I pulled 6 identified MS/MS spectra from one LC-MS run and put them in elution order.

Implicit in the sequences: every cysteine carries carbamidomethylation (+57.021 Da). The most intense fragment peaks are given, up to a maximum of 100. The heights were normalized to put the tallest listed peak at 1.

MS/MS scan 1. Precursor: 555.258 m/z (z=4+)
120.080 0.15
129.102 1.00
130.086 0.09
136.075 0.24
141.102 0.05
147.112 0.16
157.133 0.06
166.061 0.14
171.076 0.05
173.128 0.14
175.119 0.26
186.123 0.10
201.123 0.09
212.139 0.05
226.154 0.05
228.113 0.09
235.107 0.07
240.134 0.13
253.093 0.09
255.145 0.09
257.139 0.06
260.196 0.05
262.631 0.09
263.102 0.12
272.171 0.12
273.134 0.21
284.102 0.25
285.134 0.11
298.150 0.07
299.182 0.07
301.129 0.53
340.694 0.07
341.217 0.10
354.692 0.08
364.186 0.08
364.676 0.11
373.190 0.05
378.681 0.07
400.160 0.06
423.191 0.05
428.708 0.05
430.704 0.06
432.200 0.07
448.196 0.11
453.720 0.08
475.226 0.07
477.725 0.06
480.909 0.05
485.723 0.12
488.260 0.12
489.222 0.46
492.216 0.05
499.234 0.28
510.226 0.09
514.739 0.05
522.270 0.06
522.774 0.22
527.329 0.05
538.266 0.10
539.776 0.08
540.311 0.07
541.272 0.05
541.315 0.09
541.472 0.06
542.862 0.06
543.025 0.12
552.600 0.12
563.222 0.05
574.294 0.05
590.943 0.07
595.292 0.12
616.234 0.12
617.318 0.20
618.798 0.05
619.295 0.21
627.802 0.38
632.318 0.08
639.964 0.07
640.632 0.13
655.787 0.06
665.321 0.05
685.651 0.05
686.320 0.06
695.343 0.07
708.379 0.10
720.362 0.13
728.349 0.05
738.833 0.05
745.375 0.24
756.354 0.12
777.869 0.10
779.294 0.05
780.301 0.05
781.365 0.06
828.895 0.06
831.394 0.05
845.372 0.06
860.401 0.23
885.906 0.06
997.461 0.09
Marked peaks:
175.119 y1 +R
272.171 y2 +P
432.200 y3 +C
489.222 y4 +G
617.318 y5 +K
745.375 y6 +Q
373.190 y6++
860.401 y7 +D
430.704 y7++
997.461 y8 +H
499.234 y8++
627.802 y11++ +GSI
720.362 y13++ +GK
777.869 y14++ +D
552.600 y15+++ +T
885.906 y16++ +D
590.943 y16+++
639.964 y17+++ +F
685.651 y18+++ +H
301.129 b2 +YH
448.196 b3 +F
563.222 b4 +D
779.294 b6 +TD
255.145 y2-NH3
728.349 y6-NH3
364.676 y6-NH3++
618.798 y11-H2O++
619.295 y11-NH3++
273.134 a2
173.128 internal SI-CO
186.123 internal GK
201.123 internal SI
235.107 internal FD-CO
253.093 internal HD
257.139 internal HF-CO
263.102 internal FD
285.134 internal HF
400.160 internal HFD
120.080 F immonium
136.075 Y immonium
Candidate: YHFDTDGKGSIHDQKGCPR (prob. 99%)
Formula: C94H140N30O31S
Monoisotopic mass: 2217.0021 Da

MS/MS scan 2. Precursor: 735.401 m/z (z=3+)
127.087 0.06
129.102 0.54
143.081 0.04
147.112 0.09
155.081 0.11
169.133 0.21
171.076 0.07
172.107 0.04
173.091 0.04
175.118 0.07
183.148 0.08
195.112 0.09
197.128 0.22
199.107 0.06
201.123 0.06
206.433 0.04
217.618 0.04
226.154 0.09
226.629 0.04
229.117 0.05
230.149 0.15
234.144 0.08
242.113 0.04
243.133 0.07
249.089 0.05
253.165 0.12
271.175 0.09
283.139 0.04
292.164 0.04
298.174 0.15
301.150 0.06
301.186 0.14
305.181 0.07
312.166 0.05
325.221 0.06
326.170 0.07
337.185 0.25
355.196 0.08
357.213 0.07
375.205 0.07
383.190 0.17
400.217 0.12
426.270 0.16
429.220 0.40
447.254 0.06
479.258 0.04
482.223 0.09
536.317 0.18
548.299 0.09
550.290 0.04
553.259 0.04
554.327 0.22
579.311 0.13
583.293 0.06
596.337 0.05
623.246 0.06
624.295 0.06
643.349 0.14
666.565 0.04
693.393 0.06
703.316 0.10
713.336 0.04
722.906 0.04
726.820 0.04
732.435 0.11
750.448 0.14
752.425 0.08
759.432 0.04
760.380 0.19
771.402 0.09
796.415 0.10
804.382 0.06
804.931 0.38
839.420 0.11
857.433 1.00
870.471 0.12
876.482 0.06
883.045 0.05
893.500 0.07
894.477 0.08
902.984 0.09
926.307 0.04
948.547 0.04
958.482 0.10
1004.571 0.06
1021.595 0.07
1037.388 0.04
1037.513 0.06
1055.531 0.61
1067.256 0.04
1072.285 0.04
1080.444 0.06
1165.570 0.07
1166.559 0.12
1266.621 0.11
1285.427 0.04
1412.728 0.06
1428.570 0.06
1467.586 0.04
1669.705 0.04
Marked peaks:
147.112 y1 +K
234.144 y2 +S
305.181 y3 +A
447.254 y5 +AA
760.380 y8 +PSE
857.433 y9 +P
429.220 y9++
958.482 y10 +T
1055.531 y11 +P
1412.728 y14 +TKQ
804.931 y16++ +PV
902.984 y18++ +PV
172.107 b1 +[Carbamyl]-K
271.175 b2 +V
400.217 b3 +E
596.337 b5 +PV
693.393 b6 +P
893.500 b8 +VT
1021.595 b9 +K
722.906 b13++
129.102 y1-H2O
839.420 y9-H2O
1037.513 y11-H2O
1165.570 y12-H2O
1166.559 y12-NH3
583.293 y12-H2O++
796.415 y16-NH3++
894.477 y18-NH3++
253.165 b2-H2O
127.087 b2-H2O++
383.190 b3-NH3
479.258 b4-H2O
579.311 b5-NH3
876.482 b8-NH3
1004.571 b9-NH3
870.471 b16-H2O++
143.081 internal AA
169.133 internal PV-CO
195.112 internal PP
197.128 internal PV
199.107 internal PT
201.123 internal VT
229.117 internal VE
230.149 internal TK
298.174 internal PVT
301.150 internal AAAS
326.170 internal VEP
426.270 internal PVTK
482.223 internal PPSEA
553.259 internal PPSEAA
554.327 internal PVTKQ
Candidate: [Carbamyl]-KVEPVPVTKQPTPPSEAAASK (prob. 99%)
Formula: C97H162N26O32
Monoisotopic mass: 2203.1848 Da

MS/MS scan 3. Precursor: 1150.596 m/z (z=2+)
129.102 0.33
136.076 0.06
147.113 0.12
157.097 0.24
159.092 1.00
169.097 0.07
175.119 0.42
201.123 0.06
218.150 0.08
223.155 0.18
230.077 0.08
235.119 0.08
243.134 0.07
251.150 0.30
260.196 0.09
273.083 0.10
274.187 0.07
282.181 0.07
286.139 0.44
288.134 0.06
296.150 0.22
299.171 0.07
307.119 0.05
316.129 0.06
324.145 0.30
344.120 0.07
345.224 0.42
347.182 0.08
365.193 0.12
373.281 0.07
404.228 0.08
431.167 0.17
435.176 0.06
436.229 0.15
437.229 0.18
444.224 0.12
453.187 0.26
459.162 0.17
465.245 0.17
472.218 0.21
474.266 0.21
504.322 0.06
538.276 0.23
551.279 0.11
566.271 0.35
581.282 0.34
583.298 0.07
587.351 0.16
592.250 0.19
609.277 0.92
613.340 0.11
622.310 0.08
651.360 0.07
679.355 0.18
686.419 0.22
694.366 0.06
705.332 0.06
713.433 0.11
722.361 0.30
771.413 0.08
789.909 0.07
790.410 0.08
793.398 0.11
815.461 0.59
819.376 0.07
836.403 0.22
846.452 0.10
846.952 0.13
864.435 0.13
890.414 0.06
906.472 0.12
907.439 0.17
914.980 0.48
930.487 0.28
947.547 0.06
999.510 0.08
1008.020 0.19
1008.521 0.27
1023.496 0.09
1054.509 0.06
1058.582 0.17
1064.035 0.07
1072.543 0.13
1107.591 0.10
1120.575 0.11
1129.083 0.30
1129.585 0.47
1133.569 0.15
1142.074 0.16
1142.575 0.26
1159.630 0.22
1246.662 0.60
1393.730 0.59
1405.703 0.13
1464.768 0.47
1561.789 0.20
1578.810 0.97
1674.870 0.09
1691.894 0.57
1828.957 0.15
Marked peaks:
175.119 y1 +R
274.187 y2 +V
345.224 y3 +A
474.266 y4 +E
587.351 y5 +I
686.419 y6 +V
815.461 y7 +E
930.487 y8 +D
1058.582 y9 +K
1159.630 y10 +T
1246.662 y11 +S
1393.730 y12 +F
1464.768 y13 +A
1578.810 y14 +N
789.909 y14++
1691.894 y15 +L
846.452 y15++
1828.957 y16 +H
914.980 y16++
1008.020 y17++ +W
1072.543 y18++ +E
157.097 b1 +[Carbamyl]-I
286.139 b2 +E
472.218 b3 +W
609.277 b4 +H
722.361 b5 +L
836.403 b6 +N
907.439 b7 +A
1054.509 b8 +F
1561.789 y14-NH3
1674.870 y15-NH3
906.472 y16-NH3++
999.510 y17-NH3++
1064.035 y18-NH3++
819.376 b6-NH3
890.414 b7-NH3
129.102 a1
444.224 a3
581.282 a4
694.366 a5
1142.074 p-NH3++
223.155 internal HL-CO
243.134 internal IE
251.150 internal HL
288.134 internal EW-CO
296.150 internal WH-CO
299.171 internal LNA
316.129 internal EW
324.145 internal WH
365.193 internal HLN
435.176 internal EWH-H2O
436.229 internal HLNA
437.229 internal WHL
453.187 internal EWH
566.271 internal EWHL
159.092 W immonium
790.410 y14++ isotope
846.952 y15++ isotope
1008.521 y17++ isotope
1142.575 p-NH3++ isotope
Candidate: [Carbamyl]-IEWHLNAFSTKDEVIEAVR (prob. 99%)
Formula: C103H158N28O32
Monoisotopic mass: 2299.1597 Da

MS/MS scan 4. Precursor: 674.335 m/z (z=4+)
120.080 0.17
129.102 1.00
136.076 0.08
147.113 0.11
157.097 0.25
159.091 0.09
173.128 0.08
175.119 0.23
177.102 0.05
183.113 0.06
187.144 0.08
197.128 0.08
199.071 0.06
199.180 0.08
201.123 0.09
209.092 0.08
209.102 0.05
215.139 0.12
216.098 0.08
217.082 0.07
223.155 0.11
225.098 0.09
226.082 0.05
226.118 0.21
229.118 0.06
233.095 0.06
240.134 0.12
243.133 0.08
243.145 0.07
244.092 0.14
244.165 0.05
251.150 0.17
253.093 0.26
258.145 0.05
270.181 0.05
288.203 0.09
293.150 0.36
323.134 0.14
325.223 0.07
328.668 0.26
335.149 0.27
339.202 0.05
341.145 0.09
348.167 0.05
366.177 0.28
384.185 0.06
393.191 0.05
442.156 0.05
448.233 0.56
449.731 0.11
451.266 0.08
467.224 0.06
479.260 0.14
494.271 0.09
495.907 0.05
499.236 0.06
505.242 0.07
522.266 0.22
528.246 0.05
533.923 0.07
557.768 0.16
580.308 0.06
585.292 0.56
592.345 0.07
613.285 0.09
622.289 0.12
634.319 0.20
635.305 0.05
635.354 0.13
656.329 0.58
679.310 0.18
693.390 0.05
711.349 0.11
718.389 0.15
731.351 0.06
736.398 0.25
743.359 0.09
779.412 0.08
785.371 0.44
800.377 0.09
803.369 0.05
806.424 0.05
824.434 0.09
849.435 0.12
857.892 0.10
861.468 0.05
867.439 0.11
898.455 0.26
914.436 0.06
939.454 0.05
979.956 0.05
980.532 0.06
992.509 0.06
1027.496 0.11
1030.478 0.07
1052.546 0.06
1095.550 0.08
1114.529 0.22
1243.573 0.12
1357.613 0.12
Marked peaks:
175.119 y1 +R
335.149 y2 +C
448.233 y3 +L
585.292 y4 +H
293.150 y4++
656.329 y5 +A
328.668 y5++
785.371 y6 +E
393.191 y6++
898.455 y7 +L
449.731 y7++
1027.496 y8 +E
1114.529 y9 +S
557.768 y9++
1243.573 y10 +E
622.289 y10++
1357.613 y11 +N
679.310 y11++
743.359 y12++ +K
495.907 y12+++
800.377 y13++ +N
533.923 y13+++
857.892 y14++ +D
914.436 y15++ +I
979.956 y16++ +M
1030.478 y17++ +T
635.305 y21++++
157.097 b1 +[Carbamyl]-I
270.181 b2 +L
522.266 b4 +DH
635.354 b5 +L
736.398 b6 +T
867.439 b7 +M
1095.550 b9 +ID
384.185 y6-H2O++
505.242 y8-H2O++
613.285 y10-H2O++
718.389 b6-H2O
849.435 b7-H2O
129.102 a1
494.271 a4
187.144 internal LT-CO
197.128 internal LT-H2O
199.071 internal ES-H2O
201.123 internal LD-CO
209.102 internal AH
215.139 internal LT
216.098 internal NE-CO
217.082 internal ES
223.155 internal HL-CO
225.098 internal DH-CO
226.082 internal NE-H2O
229.118 internal LD
233.095 internal TM
243.133 internal EL
243.145 internal NK
244.092 internal NE
251.150 internal HL
253.093 internal DH
366.177 internal LDH
467.224 internal DHLT
479.260 internal LDHL
Candidate: [Carbamyl]-ILDHLTMIDNKNESELEAHLCR (prob. 99%)
Formula: C112H184N34O39S2
Monoisotopic mass: 2693.2901 Da

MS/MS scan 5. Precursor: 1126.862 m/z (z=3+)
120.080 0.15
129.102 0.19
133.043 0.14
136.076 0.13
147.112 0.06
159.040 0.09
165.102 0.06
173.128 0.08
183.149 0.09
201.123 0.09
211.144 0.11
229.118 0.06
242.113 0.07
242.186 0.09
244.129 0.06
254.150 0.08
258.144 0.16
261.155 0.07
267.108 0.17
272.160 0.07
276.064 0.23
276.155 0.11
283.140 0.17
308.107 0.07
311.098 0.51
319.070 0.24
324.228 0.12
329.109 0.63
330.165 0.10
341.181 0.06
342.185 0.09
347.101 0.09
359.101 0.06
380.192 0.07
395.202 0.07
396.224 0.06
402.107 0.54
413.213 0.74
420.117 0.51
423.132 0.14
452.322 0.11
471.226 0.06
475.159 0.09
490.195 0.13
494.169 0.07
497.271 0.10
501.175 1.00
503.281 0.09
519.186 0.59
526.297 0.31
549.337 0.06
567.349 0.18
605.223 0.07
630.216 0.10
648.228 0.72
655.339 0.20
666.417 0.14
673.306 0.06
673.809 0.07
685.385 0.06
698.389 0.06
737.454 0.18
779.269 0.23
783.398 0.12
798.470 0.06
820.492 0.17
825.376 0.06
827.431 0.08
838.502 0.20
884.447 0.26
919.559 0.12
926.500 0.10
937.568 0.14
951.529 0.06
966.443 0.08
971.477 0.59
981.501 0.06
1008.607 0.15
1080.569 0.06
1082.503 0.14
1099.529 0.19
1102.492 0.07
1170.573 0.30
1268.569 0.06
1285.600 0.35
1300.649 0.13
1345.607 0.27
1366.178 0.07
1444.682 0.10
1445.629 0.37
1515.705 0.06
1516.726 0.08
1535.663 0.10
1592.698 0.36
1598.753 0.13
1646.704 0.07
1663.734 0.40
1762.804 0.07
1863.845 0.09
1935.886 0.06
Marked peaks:
147.112 y1 +K
276.155 y2 +E
413.213 y3 +H
526.297 y4 +I
655.339 y5 +E
783.398 y6 +Q
884.447 y7 +T
971.477 y8 +S
1099.529 y9 +Q
1170.573 y10 +A
1285.600 y11 +D
1445.629 y12 +C
1592.698 y13 +F
1663.734 y14 +A
1762.804 y15 +V
1863.845 y16 +T
1300.649 y23++
1366.178 y24++ +M
159.040 b1 +[Carbamyl]-D
319.070 b2 +C
420.117 b3 +T
519.186 b4 +V
648.228 b5 +E
779.269 b6 +M
1102.492 b9 +PIL
1345.607 b11 +KD
673.306 b11++
1444.682 b12 +V
1515.705 b13 +A
129.102 y1-H2O
258.144 y2-H2O
395.202 y3-H2O
1082.503 y9-NH3
1268.569 y11-NH3
1646.704 y14-NH3
402.107 b3-H2O
501.175 b4-H2O
630.216 b5-H2O
1598.753 b14-H2O
173.128 internal TV-CO
183.149 internal PI-CO
201.123 internal TV
211.144 internal PI
229.118 internal VE
242.186 internal LK
244.129 internal KD
254.150 internal VAT-H2O
267.108 internal HE
272.160 internal VAT
276.064 internal CD
308.107 internal FC
324.228 internal PIL
330.165 internal TVE
342.185 internal MPI
347.101 internal CDA
380.192 internal EIH
423.132 internal FCD
452.322 internal PILK
471.226 internal EMPI
475.159 internal CDAQ
490.195 internal CTVE
494.169 internal AFCD
567.349 internal PILKD
666.417 internal PILKDV
120.080 F immonium
133.043 C(cam) immonium
673.809 b11++ isotope
Candidate: [Carbamyl]-DCTVEMPILKDVATVAFCDAQSTQEIHEK (prob. 99%)
Formula: C142H228N38O51S3
Monoisotopic mass: 3377.5578 Da

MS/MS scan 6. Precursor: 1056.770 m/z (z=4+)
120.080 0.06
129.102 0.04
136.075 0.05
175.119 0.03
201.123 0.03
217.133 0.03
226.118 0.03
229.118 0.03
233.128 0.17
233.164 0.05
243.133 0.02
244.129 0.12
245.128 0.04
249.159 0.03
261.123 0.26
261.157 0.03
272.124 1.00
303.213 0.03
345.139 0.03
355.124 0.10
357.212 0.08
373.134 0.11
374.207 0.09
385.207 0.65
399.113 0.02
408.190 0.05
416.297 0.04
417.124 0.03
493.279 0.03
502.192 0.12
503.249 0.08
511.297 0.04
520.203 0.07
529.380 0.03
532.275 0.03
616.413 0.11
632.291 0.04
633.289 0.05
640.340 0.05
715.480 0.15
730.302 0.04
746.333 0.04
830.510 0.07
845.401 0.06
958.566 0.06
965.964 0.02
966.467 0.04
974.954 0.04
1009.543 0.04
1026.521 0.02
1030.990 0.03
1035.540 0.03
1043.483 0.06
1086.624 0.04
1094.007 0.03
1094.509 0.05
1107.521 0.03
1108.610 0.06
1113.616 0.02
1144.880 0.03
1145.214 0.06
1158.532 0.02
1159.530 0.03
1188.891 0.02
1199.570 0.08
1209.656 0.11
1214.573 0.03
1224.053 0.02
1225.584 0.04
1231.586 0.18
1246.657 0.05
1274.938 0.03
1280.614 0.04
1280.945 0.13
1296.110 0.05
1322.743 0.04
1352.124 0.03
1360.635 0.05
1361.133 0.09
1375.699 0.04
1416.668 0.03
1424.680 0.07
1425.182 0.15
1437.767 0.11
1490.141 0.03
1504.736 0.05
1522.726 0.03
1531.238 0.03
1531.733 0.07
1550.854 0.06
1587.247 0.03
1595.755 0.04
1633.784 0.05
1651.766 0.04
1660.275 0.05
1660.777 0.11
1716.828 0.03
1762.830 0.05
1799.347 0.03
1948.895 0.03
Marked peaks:
303.213 y2 +RK
416.297 y3 +L
529.380 y4 +L
616.413 y5 +S
715.480 y6 +V
830.510 y7 +D
958.566 y8 +Q
1086.624 y9 +Q
1246.657 y10 +C
1375.699 y11 +E
1504.736 y12 +E
1762.830 y14 +EE
1948.895 y15 +W
974.954 y15++
1043.483 y16++ +H
1094.007 y17++ +T
1214.573 y19++ +LQ
1424.680 y22++ +KEY
1531.238 y24++ +NV
1595.755 y25++ +E
1660.275 y26++ +E
1716.828 y27++ +I
1144.880 y27+++
1280.614 y30+++ +FPY
272.124 b2 +[Carbamyl]-DI
385.207 b3 +L
532.275 b4 +F
1296.110 b20++
1360.635 b21++ +E
129.102 y1-H2O
1522.726 y24-NH3++
1587.247 y25-NH3++
1651.766 y26-NH3++
1352.124 b21-NH3++
244.129 a2
357.212 a3
201.123 internal SL
217.133 internal FP-CO
233.128 internal PY-CO
233.164 internal LF-CO
243.133 internal IE
245.128 internal FP
261.123 internal PY
261.157 internal LF
355.124 internal EEN-H2O
373.134 internal EEN
374.207 internal PYI
408.190 internal FPY
503.249 internal PYIE
632.291 internal PYIEE
746.333 internal PYIEEN
120.080 F immonium
136.075 Y immonium
1094.509 y17++ isotope
1145.214 y27+++ isotope
1280.945 y30+++ isotope
1361.133 b21++ isotope
1425.182 y22++ isotope
1531.733 y24++ isotope
1660.777 y26++ isotope
Candidate: [Carbamyl]-DILFPYIEENVKEYLQTHWEEEECQQDVSLLRK (prob. 99%)
Formula: C188H283N47O62S
Monoisotopic mass: 4223.0157 Da

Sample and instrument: Material from Homo sapiens was analysed. Proteolytic enzyme: trypsin. The data were collected using HCD fragmentation.